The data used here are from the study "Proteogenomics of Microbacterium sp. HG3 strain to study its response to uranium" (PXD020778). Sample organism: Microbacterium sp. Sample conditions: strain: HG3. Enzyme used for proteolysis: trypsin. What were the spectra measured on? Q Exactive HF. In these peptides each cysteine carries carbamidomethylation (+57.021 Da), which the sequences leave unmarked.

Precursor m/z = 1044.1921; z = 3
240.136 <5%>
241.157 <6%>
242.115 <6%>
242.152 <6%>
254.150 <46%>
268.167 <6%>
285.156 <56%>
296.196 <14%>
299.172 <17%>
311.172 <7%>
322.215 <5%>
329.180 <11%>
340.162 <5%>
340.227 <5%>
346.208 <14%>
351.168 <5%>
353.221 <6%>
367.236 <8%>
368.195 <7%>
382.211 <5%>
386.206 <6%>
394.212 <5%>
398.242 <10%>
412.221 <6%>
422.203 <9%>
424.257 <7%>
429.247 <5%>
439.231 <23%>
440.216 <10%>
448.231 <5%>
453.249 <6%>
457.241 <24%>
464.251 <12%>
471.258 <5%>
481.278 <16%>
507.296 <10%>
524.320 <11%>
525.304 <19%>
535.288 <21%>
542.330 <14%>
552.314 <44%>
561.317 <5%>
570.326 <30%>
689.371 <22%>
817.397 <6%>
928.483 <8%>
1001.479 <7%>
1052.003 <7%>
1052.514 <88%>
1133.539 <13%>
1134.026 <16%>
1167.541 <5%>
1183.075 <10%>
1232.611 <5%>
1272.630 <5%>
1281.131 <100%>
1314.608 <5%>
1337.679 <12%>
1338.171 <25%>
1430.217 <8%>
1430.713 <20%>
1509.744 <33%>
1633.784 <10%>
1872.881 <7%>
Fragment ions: 448.231: y3 +SWR, 561.317: y4 +L, 689.371: y6 +GA, 1052.514: y9 +YAE, 1167.541: y10 +D, 1314.608: y11 +F, 1633.784: y13 +RY, 817.397: y13²⁺, 1001.479: y17²⁺, 1052.003: y18²⁺ +T, 1133.539: y19²⁺ +Y, 1183.075: y20²⁺ +V, 1232.611: y21²⁺ +V, 1281.131: y22²⁺ +P, 1337.679: y23²⁺ +L, 1430.217: y25²⁺ +GQ, 329.180: b4, 457.241: b5 +Q, 570.326: b6 +L, 1272.630: y22-NH3²⁺, 254.150: b3-H2O, 311.172: b4-H2O, 439.231: b5-H2O, 440.216: b5-NH3, 552.314: b6-H2O, 429.247: a5, 542.330: a6, 242.152: int. QL, 285.156: int. VGQ, 296.196: int. PVV, 299.172: int. GQL, 386.206: int. TVGQ, 398.242: int. VGQL, 1338.171: y23²⁺+i, 1430.713: y25²⁺+i
Suggested sequence: ATVGQLPVVYTGPVDRYFDYAEGALSWR
Assignment confidence: 0.99
Modifications: none
Molecular formula: C145H212N36O42
Calculated monoisotopic mass: 3129.5560 Da
Error: -0.5 ppm
Bond coverage: 16 of 27
Observed mass: 3129.554 Da